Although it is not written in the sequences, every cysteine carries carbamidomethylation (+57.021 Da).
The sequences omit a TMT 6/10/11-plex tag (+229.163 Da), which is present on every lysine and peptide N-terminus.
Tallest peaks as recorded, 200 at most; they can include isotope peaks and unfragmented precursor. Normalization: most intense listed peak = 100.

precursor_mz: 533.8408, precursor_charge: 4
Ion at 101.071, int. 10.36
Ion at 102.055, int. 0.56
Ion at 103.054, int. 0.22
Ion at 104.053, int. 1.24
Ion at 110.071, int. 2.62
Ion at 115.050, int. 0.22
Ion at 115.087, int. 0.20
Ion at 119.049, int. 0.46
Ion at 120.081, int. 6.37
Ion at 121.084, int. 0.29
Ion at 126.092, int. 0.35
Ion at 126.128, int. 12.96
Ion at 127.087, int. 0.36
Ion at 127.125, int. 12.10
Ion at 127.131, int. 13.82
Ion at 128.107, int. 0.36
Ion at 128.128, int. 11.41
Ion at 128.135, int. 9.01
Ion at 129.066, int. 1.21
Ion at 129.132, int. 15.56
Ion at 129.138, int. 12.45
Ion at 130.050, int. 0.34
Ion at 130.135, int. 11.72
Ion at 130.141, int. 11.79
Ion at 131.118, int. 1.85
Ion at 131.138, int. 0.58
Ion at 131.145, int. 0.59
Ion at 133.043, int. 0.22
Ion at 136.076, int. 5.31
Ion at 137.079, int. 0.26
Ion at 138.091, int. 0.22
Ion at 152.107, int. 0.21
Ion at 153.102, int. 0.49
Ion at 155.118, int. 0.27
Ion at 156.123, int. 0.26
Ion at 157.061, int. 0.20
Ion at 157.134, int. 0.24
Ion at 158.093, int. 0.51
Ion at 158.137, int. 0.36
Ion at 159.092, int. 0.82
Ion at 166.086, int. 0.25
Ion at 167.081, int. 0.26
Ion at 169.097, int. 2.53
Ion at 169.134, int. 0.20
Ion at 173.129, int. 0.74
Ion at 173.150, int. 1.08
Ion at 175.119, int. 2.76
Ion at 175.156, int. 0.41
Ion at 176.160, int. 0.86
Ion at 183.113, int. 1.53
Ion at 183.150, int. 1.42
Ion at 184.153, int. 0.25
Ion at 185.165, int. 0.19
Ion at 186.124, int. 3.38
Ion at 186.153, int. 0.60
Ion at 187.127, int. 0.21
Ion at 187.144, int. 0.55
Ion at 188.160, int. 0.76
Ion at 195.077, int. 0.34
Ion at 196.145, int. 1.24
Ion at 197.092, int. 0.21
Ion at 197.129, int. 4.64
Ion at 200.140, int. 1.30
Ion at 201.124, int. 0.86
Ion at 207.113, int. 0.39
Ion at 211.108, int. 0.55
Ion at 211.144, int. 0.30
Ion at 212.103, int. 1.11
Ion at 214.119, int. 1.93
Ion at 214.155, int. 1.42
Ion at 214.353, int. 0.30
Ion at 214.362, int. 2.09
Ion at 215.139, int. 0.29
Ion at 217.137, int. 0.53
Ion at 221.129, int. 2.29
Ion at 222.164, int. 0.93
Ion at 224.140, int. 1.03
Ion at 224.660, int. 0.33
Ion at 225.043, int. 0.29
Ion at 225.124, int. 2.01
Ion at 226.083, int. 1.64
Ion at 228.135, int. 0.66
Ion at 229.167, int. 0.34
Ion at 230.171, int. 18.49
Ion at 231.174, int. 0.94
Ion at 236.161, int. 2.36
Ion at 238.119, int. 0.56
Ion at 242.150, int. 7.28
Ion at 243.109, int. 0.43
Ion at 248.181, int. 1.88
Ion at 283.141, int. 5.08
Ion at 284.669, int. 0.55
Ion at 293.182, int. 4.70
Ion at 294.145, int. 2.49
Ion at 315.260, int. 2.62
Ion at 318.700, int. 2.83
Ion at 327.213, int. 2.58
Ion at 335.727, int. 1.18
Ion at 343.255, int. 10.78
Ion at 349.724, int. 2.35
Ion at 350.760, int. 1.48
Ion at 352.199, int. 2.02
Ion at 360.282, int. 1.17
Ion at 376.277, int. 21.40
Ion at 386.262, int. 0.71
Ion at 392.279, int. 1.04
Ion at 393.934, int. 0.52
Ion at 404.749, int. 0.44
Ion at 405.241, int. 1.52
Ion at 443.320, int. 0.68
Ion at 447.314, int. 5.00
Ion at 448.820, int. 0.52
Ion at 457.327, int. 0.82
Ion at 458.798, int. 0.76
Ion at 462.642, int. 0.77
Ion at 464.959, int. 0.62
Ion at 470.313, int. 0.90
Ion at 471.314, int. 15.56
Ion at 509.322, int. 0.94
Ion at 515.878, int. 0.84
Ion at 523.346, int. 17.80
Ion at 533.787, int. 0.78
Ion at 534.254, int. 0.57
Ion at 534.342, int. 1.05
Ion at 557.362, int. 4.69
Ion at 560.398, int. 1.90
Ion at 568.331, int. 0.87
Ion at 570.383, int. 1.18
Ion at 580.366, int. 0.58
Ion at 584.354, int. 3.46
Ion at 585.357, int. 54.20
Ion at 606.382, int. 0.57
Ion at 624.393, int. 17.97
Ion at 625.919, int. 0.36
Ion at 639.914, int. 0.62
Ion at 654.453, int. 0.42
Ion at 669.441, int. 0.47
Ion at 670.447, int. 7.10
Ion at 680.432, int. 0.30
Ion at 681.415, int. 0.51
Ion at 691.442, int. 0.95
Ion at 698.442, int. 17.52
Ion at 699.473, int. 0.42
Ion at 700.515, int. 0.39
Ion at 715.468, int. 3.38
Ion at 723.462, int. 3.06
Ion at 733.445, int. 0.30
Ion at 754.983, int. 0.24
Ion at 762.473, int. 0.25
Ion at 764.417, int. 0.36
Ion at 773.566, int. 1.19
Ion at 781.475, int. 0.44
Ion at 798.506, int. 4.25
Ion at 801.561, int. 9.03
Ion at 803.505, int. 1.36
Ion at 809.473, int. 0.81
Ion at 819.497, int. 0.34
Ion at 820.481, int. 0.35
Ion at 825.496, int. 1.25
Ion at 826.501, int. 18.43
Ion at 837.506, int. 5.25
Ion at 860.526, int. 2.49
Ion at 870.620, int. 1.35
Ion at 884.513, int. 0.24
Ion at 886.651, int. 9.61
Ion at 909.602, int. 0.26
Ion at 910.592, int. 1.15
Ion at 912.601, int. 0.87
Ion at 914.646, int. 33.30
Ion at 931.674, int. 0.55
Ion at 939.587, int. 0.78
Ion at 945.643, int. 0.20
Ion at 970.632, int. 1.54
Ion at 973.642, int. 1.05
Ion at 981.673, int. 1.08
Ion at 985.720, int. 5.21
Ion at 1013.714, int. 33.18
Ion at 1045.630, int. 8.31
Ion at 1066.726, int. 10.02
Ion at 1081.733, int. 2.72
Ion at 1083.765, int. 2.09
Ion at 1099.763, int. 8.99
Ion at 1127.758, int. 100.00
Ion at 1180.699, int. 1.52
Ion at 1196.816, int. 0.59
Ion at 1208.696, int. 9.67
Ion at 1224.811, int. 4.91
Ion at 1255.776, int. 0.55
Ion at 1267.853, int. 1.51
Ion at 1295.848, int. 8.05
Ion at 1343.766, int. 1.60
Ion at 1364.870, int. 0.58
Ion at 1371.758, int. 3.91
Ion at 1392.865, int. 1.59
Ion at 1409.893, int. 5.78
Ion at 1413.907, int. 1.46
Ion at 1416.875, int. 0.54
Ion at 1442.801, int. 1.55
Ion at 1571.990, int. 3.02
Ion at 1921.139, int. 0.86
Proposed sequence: LKTLVNPANVTFK
How sure: very strong
PTMs: only the fixed ones | Precursor error: +0.2 ppm | Share of listed intensity explained: 60% | Backbone bonds with an ion: 12 of 12 | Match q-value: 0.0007 | Protein: Acyl-protein thioesterase 1 (LYPLA1, O75608) | Organism: Homo sapiens | Measured neutral mass: 2131.334 Da | Residues whose order the peaks leave open: none
Assigned peaks:
120.081 → immonium F
121.084 → immonium F M+1
126.128 → tag reporter
127.125 → tag reporter
127.131 → tag reporter
128.128 → tag reporter
128.135 → tag reporter
129.132 → tag reporter
129.138 → tag reporter
130.135 → tag reporter
130.141 → tag reporter
131.138 → tag reporter
131.145 → tag reporter
169.097 → int. PA
173.129 → int. VT-CO
183.113 → int. VT-H2O
186.124 → int. VN-CO
187.127 → int. VN-CO M+1
187.144 → int. TL-CO
197.129 → int. TL-H2O
201.124 → int. VT
212.103 → int. NP
214.119 → int. VN
215.139 → int. TL
230.171 → tag ion
231.174 → tag ion M+1
283.141 → int. NPA
315.260 → a1
343.255 → b1
350.760 → b2++
376.277 → y1
392.279 → b3-H2O++
448.820 → b4-H2O++
523.346 → y2
606.382 → y3-H2O
624.393 → y3
639.914 → b8-NH3++
700.515 → b2
723.462 → y4
754.983 → b10++
773.566 → a3
801.561 → b3
819.497 → y5-H2O
820.481 → y5-NH3
837.506 → y5
886.651 → a4
914.646 → b4
985.720 → a5
1013.714 → b5
1099.763 → a6
1127.758 → b6
1196.816 → a7
1224.811 → b7
1267.853 → a8
1295.848 → b8
1392.865 → b9-NH3
1409.893 → b9

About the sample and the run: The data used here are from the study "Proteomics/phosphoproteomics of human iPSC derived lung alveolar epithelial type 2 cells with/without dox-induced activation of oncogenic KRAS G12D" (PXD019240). Taxonomy: Homo sapiens. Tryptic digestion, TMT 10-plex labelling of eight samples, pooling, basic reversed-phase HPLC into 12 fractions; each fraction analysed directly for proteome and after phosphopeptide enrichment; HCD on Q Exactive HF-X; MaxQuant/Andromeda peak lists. Sample details: strain: iPSC line with NKX2-1 GFP and SFTPC tdTomato reporters; material: iPSC-derived alveolar epithelial type 2 cells; genotype: doxycycline-inducible KRAS G12D in AAVS1; extract: whole proteome; tmt mix: doxycycline vs vehicle. Peptides were produced with trypsin as the protease. The instrument was Q Exactive HF-X. Multiply charged fragments may be listed at their singly charged m/z, since the data were charge-deconvoluted.